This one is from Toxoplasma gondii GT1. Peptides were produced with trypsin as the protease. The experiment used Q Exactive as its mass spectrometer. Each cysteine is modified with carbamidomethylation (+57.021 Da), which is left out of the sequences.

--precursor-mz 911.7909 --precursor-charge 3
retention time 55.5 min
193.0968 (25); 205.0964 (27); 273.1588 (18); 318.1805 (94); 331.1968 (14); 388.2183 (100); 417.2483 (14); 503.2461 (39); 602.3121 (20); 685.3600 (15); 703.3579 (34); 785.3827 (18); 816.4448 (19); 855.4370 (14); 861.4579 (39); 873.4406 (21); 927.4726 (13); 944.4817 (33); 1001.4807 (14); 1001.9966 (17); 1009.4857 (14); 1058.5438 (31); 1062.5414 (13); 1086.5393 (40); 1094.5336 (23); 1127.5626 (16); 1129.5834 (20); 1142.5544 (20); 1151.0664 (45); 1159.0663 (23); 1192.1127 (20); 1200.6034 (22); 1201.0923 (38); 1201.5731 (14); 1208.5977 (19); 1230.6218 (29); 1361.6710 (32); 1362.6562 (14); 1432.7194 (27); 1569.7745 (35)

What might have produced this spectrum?
FGIVEGLM[Oxidation]TTVHAMTANQLTVDGPSK
Estimated confidence: 0.99

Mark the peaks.
b2 at 205.0964, b3 at 318.1805, y3 at 331.1968, y4 at 388.2183, b4 at 417.2483, y5 at 503.2461, y6 at 602.3121, y7 at 703.3579, y15 2+ at 785.3827, y8 at 816.4448, y9-NH3 at 927.4726, y19 2+ at 1009.4857, y10 at 1058.5438, y21-CH4SO 2+ at 1062.5414, y21 2+ at 1094.5336, y11 at 1129.5834, y22 2+ at 1159.0663, y23 2+ at 1208.5977, y12 at 1230.6218, y13 at 1361.6710, y14 at 1432.7194, y15 at 1569.7745

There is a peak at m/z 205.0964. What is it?
The peak at m/z 205.0964 is the ion b2, which here means the first 2 residues (FG), charge 1+.